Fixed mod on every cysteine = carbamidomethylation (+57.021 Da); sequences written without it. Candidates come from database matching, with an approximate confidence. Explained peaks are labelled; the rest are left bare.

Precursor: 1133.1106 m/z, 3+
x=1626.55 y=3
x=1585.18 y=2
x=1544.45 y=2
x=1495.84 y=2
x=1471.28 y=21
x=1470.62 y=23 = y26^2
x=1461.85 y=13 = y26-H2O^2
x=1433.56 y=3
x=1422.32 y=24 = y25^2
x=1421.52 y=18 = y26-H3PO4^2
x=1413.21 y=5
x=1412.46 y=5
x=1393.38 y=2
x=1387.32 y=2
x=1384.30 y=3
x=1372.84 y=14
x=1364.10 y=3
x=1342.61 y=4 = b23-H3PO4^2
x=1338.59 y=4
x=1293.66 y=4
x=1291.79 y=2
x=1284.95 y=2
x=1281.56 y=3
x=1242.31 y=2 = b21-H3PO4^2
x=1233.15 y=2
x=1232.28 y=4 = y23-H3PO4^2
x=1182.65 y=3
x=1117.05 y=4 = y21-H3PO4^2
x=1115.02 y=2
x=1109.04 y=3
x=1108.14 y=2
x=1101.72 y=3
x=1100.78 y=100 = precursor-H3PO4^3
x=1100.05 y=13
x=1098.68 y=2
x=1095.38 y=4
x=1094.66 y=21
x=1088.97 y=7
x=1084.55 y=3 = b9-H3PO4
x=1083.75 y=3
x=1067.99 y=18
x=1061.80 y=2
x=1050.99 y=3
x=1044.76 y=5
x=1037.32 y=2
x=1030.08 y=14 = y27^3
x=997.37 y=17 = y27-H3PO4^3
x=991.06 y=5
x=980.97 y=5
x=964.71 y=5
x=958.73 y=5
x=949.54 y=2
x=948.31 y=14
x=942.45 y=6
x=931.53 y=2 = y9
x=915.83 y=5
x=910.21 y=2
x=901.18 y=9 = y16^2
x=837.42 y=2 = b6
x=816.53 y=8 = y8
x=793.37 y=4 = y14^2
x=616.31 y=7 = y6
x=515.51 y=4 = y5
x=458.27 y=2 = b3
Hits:
* YFFPS[Phospho]DTEDQGDDSKTQEES[Phospho]DAETPTGLK	moderate, 70%
* YFFPS[Phospho]DTEDQGDDS[Phospho]KTQEESDAETPTGLK	very low, 10%
* YFFPS[Phospho]DTEDQGDDSKT[Phospho]QEESDAETPTGLK	very low, 10%
* YFFPSDT[Phospho]EDQGDDSKTQEES[Phospho]DAETPTGLK	very low, 5%
The fragments leave the site open.
Observed mass: 3396.310 Da

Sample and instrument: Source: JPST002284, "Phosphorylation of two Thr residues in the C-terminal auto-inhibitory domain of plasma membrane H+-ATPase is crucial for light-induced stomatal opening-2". Derived from Arabidopsis thaliana. The sample: material: guard cell protoplasts; extract: phosphopeptide enrichment (HAMMOC titania). Digestion protease: trypsin. The mass spectrometer used for acquisition was LTQ Orbitrap. The fragment scans are low resolution (about ±0.5 m/z).